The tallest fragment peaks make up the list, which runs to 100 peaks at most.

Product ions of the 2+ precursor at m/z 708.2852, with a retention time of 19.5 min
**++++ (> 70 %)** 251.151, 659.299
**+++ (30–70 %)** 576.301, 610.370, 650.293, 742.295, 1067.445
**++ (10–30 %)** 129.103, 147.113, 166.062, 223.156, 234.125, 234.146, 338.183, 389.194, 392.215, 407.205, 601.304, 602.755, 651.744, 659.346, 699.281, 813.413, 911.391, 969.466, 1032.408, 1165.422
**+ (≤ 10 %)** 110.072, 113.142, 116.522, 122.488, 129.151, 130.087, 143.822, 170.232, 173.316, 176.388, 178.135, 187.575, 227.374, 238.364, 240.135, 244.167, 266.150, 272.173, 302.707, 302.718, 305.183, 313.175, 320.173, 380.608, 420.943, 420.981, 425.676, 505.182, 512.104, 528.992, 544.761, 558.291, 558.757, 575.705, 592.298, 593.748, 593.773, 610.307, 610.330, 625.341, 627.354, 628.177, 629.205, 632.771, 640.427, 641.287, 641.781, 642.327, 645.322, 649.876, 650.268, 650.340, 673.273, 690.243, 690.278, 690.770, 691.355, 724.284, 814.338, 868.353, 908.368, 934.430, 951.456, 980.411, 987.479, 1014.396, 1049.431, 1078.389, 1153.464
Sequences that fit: {"LHSS[+79.9663]PAS[+79.9663]PSSASK": 0.99}
Modified residues: phosphorylation on S4 and phosphorylation on S7; Cleavages seen: 11 of 12; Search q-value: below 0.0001; Species: Homo sapiens; Observed mass: 1414.556 Da; Residues whose order the peaks leave open: P8-S9
Fragment matches: 110.072 [immonium H]; 129.103 [y1-H2O+]; 130.087 [y1-NH3+]; 147.113 [y1+]; 223.156 [a2+]; 234.146 [y2+]; 251.151 [b2+]; 305.183 [y3+]; 320.173 [b3-H2O+]; 338.183 [b3+]; 392.215 [y4+]; 407.205 [b4-H3PO4+]; 505.182 [b4+]; 558.291 [y6-H2O+]; 576.301 [y6+]; 602.755 [y12-H3PO4++]; 645.322 [y7-H3PO4+]; 651.744 [y12++]; 659.299 [parent-H3PO4++]; 673.273 [b6+]; 699.281 [parent-H2O++]; 742.295 [b7-H3PO4+]; 813.413 [y9-H3PO4+]; 814.338 [y8+]; 911.391 [y9+]; 980.411 [y10-H3PO4+]; 1067.445 [y11-H3PO4+]; 1078.389 [y10+]; 1165.422 [y11+]

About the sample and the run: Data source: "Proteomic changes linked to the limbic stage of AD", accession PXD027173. Taxonomy: Homo sapiens. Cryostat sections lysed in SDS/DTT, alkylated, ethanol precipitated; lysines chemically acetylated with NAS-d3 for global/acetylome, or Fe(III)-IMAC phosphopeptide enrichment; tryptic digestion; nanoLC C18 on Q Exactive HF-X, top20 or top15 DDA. The peptides come from proteins digested with trypsin. The data were collected using HCD fragmentation.